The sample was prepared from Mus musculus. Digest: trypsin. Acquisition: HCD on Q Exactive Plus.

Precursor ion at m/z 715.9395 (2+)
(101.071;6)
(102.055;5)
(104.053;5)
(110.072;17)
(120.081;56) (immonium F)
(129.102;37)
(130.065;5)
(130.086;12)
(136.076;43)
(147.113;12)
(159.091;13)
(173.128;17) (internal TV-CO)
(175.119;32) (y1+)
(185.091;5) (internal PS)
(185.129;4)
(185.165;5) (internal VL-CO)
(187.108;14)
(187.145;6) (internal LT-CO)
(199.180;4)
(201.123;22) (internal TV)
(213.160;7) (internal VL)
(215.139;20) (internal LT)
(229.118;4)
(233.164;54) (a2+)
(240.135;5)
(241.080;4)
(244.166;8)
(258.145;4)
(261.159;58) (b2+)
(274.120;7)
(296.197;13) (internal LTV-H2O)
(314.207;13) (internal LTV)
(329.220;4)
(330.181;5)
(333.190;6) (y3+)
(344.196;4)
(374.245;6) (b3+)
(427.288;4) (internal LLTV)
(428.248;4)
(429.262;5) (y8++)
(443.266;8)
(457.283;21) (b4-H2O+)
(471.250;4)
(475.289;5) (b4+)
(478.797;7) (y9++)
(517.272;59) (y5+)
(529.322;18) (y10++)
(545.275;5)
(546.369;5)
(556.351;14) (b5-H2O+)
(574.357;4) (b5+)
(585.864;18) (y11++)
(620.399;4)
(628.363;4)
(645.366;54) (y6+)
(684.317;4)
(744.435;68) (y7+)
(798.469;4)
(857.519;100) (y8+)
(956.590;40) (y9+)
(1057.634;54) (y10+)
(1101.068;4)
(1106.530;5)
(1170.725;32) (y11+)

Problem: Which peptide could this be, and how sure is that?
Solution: FLLTVLVKPSGTR
Confidence: almost certain